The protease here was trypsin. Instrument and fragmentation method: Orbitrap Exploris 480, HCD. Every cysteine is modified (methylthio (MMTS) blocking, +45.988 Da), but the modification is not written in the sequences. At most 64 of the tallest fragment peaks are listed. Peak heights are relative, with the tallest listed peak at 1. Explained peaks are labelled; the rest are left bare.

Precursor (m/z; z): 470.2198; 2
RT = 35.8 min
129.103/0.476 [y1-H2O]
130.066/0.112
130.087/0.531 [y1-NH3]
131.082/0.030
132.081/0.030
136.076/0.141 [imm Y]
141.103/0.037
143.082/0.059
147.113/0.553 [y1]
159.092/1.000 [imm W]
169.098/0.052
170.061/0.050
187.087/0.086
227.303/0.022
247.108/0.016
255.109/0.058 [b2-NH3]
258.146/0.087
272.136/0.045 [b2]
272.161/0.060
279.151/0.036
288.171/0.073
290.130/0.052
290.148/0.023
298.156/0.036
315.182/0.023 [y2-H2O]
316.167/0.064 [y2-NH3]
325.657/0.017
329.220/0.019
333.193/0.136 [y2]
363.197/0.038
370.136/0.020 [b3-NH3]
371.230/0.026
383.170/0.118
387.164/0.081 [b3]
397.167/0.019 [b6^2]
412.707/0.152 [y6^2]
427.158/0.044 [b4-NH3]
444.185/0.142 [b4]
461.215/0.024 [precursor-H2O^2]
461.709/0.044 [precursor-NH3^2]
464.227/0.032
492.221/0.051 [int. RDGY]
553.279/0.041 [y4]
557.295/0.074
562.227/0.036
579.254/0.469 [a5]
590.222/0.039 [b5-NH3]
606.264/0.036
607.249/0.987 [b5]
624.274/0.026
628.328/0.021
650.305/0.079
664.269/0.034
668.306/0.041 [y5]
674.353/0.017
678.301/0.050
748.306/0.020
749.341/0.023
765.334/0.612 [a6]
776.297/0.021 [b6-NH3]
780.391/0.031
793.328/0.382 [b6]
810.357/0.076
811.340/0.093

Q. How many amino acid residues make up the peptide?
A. Its length is 7 residues.

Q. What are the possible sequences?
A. DRDGYWK
Chance of being right: 0.99

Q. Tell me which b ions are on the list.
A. b2, b3, b4, b5 and b6.

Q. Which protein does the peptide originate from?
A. Oxysterol-binding protein-related protein 3B (ORP3B, Q9SR33), residues 70 to 76 (not unique: other genes encoding it, 1).